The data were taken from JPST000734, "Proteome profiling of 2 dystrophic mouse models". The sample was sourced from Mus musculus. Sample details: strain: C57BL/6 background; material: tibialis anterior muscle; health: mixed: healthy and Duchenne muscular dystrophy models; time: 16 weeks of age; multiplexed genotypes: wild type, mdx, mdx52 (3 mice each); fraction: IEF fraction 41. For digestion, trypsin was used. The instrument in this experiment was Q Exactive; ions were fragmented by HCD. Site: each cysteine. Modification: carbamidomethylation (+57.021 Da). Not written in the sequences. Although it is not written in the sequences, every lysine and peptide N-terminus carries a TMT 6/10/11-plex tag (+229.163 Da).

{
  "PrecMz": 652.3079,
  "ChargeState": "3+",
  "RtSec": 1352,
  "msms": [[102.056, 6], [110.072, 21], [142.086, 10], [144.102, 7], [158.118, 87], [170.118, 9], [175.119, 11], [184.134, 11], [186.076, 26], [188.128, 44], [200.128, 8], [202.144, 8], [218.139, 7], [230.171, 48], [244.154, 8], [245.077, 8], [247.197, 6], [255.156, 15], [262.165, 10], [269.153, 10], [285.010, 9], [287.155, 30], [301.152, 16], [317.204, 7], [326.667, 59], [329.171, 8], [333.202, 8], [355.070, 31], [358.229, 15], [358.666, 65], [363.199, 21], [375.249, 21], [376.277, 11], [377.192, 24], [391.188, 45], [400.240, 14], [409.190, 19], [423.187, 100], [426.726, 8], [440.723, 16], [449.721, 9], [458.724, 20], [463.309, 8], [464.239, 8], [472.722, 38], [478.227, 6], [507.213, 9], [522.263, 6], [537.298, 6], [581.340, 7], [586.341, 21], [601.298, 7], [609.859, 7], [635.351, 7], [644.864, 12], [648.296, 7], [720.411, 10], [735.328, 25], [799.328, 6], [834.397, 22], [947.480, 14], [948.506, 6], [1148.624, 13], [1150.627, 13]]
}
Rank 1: SM[Oxidation]HDEVLVSSM[Oxidation]DTSR
Estimated confidence: 0.99
Modified residues: oxidation on M2 and oxidation on M11; Elemental formula: C75[13C]4H132N21[15N]O31S2; Error: +2.2 ppm; Share of listed intensity explained: 38%; Backbone bonds with an ion: 10 of 14; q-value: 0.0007; Protein match: A-kinase anchor protein 9 (Akap9, Q70FJ1); Measured neutral mass: 1953.902 Da; Residues whose order the peaks leave open: L7-V8, S9-M11, T13-S14
Peak labels:
| m/z | ion |
|---|---|
| 102.056 | imm E |
| 110.072 | imm H |
| 175.119 | y1 |
| 230.171 | cleaved tag |
| 301.152 | b3^2+ |
| 317.204 | b1 |
| 358.666 | b4^2+ |
| 363.199 | y3 |
| 400.240 | b2-CH4SO |
| 423.187 | b5^2+ |
| 464.239 | b2 |
| 472.722 | b6^2+ |
| 478.227 | y4 |
| 537.298 | b3-CH4SO |
| 601.298 | b3 |
| 648.296 | y6-CH4SO |
| 735.328 | y7-CH4SO |
| 799.328 | y7 |
| 834.397 | y8-CH4SO |
| 947.480 | y9-CH4SO |